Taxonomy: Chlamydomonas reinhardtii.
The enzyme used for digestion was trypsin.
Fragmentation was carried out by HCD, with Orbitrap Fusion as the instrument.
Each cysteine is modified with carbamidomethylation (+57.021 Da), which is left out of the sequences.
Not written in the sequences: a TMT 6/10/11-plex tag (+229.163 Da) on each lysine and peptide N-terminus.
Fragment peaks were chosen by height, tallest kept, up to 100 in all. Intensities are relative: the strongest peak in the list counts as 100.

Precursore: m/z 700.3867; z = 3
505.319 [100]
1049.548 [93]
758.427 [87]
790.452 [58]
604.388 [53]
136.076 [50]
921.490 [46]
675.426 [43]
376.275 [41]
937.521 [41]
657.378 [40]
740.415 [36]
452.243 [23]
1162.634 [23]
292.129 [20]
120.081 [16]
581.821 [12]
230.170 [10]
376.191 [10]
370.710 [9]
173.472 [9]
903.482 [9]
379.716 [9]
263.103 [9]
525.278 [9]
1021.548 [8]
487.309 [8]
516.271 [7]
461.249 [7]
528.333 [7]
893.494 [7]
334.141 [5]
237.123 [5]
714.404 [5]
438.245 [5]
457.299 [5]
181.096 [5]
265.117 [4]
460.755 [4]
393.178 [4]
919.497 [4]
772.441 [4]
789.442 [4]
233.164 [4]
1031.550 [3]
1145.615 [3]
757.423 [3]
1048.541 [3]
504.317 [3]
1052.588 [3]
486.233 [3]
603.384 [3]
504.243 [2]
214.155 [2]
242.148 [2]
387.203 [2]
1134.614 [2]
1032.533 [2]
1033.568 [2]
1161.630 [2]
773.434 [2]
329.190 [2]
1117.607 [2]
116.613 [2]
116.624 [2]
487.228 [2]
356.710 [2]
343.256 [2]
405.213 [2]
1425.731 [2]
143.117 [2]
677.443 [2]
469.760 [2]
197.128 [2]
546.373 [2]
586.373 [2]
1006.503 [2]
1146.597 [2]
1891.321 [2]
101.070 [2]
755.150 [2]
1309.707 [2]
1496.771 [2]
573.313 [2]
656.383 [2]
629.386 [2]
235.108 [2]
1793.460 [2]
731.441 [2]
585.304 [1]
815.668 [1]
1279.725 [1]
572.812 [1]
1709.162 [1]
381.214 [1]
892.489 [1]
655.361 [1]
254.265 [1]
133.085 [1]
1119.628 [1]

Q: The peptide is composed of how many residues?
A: 14 residues.

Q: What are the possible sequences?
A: LNAETYQLFDAVEK
Probability: 0.99

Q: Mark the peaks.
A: 101.070 (imm Q) | 120.081 (imm F) | 136.076 (imm Y) | 214.155 (internal-QL-CO) | 230.170 (whole tag) | 235.108 (internal-FD-CO) | 237.123 (internal-TY-CO) | 242.148 (internal-QL) | 263.103 (internal-FD) | 265.117 (internal-TY) | 292.129 (internal-YQ) | 334.141 (internal-FDA) | 343.256 (b1) | 376.275 (y1) | 393.178 (internal-TYQ) | 405.213 (internal-YQL) | 457.299 (b2) | 460.755 (y6-NH3^2+) | 487.309 (y2-H2O) | 504.243 (internal-QLFD) | 505.319 (y2) | 528.333 (b3) | 586.373 (y3-H2O) | 604.388 (y3) | 629.386 (a4) | 657.378 (b4) | 675.426 (y4) | 740.415 (b5-H2O) | 758.427 (b5) | 772.441 (y5-H2O) | 790.452 (y5) | 893.494 (a6) | 903.482 (b6-H2O) | 921.490 (b6) | 937.521 (y6) | 1021.548 (a7) | 1049.548 (b7) | 1145.615 (b8-NH3) | 1161.630 (y8-NH3) | 1162.634 (b8) | 1309.707 (b9)

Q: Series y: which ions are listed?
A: y1, y2, y3, y4, y5 and y6.

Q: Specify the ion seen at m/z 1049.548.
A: m/z 1049.548 = b7; the first 7 residues (LNAETYQ), charge 1+.

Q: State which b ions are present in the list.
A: b1, b2, b3, b4, b5, b6, b7, b8 and b9.

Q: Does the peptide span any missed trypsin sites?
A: The peptide contains none.